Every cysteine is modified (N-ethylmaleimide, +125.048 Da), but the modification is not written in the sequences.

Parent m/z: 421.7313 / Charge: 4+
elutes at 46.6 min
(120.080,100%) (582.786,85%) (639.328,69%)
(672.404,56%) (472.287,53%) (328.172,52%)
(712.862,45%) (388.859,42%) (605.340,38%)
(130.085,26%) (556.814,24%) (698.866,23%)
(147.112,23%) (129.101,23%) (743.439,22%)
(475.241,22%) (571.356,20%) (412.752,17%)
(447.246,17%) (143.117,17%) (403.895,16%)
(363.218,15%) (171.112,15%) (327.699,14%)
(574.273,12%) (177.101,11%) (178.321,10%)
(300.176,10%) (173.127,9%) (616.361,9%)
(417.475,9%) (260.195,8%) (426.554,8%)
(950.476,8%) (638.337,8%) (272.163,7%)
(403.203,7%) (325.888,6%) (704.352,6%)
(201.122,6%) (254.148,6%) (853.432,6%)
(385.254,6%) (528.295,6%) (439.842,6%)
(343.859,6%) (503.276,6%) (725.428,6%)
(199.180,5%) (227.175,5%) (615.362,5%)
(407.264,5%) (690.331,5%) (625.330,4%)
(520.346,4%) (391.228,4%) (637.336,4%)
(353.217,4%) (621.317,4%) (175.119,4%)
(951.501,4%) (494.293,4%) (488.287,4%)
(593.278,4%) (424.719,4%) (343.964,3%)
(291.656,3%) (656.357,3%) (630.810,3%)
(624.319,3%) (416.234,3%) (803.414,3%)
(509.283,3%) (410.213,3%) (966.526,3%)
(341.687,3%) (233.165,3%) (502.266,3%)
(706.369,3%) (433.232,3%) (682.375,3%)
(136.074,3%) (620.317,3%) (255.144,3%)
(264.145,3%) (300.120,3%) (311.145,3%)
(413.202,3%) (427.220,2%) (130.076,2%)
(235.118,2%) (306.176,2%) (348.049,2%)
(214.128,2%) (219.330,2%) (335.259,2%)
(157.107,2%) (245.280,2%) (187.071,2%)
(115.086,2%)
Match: RGNFPHRPSDLFLK
Match confidence: 0.99
PTMs: none
Monoisotopic mass: 1682.9005 Da
Mass error: -2.6 ppm
Backbone bonds with an ion: 10 of 13
Precursor neutral mass: 1682.896 Da
Annotated peaks: 120.080 Imm-F | 129.101 y1-H2O | 130.085 y1-NH3 | 147.112 y1 | 214.128 b2 | 235.118 internal PH | 260.195 y2 | 300.120 internal PSD | 300.176 a3 | 311.145 b3-NH3 | 328.172 b3 | 388.859 b10(3+) | 403.895 y10(3+) | 407.264 y3 | 413.202 internal PSDL | 417.475 parent-NH3(4+) | 424.719 b7-NH3(2+) | 426.554 b11(3+) | 433.232 b7(2+) | 447.246 a4 | 475.241 b4 | 488.287 y8(2+) | 520.346 y4 | 556.814 y9(2+) | 574.273 b10-NH3(2+) | 582.786 b10(2+) | 605.340 y10(2+) | 630.810 b11-NH3(2+) | 639.328 b11(2+) | 690.331 internal PHRPSD | 704.352 b12-NH3(2+) | 712.862 b12(2+)

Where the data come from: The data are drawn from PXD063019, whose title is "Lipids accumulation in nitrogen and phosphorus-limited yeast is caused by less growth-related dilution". Species in the dataset: Yarrowia lipolytica and Rhodotorula toruloides. Recorded for this sample: strain: IFO0880; material: cells; method: label-free data-dependent acquisition, Orbitrap Fusion Lumos. Digestion was done with trypsin. Fragmentation | HCD.